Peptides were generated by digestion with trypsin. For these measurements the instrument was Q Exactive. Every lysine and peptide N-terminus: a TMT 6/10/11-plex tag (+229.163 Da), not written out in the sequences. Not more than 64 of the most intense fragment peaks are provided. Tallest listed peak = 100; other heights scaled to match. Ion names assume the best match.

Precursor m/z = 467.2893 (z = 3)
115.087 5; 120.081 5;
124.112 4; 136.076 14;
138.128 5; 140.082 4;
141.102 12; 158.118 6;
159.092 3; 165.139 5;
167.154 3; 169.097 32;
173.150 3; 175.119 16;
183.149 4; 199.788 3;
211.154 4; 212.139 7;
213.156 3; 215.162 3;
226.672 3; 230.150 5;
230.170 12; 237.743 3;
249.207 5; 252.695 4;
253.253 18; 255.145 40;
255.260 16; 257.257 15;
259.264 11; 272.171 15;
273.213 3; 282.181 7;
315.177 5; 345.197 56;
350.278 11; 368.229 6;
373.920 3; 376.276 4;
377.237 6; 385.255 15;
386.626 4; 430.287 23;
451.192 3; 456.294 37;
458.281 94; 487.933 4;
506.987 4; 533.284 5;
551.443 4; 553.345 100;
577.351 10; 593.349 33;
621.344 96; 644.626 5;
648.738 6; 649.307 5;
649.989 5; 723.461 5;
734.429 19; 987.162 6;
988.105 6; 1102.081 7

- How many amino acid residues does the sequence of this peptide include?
  10 residues.

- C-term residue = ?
  Residue: arginine (R).

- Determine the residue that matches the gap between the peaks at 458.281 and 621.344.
  Between the peaks lies a gap of 163.063, matching tyrosine (Y), for which the residue mass is 163.063.

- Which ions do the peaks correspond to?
  175.12 y1; 272.17 y2; 385.26 y3; 456.29 y4; 553.35 y5; 345.20 b1; 458.28 b2; 621.34 b3; 734.43 b4; 255.15 y2-NH3; 368.23 y3-NH3; 430.29 a2; 593.35 a3; 141.10 int PA-CO; 169.10 int PA; 282.18 int LPA; 136.08 imm(Y); 230.17 cleaved tag

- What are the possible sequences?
  DLYLLPALPR (secure)

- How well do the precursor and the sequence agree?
  Error +1.6 ppm vs. calculated m/z 467.2885.

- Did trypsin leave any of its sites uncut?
  None were missed.

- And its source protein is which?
  Alpha-L-fucosidase 2 (KIW84_065838, A0A9D4WHX2, Pisum sativum), residues 741 to 750.